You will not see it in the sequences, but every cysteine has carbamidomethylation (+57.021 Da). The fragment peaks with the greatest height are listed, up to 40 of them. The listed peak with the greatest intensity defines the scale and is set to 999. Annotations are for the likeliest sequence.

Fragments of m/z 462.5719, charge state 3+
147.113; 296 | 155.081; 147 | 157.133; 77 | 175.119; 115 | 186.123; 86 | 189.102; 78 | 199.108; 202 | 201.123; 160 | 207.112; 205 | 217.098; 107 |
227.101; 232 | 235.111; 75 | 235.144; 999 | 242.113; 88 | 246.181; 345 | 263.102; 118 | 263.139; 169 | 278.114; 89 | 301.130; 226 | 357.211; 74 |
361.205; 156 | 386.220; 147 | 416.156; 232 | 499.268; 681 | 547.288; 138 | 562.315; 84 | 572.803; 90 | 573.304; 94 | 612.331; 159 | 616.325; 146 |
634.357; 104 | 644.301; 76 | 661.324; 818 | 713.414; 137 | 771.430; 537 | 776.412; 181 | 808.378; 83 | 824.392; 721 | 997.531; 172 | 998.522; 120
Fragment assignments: 499.268 y8²⁺, 771.430 y6, 147.113 y1, 997.531 y8, 155.081 b2, 386.220 y6²⁺, 616.325 y10²⁺, 573.304 y9²⁺+i, 572.803 y9²⁺, 242.113 b3
Putative IDs: {"GPSFPEPLREEK": "90%"}
Modifications: none | Error: -3.5 ppm | Explained intensity: 27% | Bond coverage: 5 of 11 | Source protein: Uroporphyrinogen decarboxylase (Urod, G3GYQ9) | Taxon: Cricetulus griseus | Stretches of unproven order: G1-P2, P5-E6, P7-E11

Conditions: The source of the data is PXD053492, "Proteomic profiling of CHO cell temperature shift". Sample organism: Cricetulus griseus. The sample: strain: CHO-K1 (monoclonal antibody producing); material: cells; medium: SFM-II; treatment: temperature shift to 31 °C. Protease used: trypsin. Instrument: Orbitrap Eclipse; fragmentation: HCD.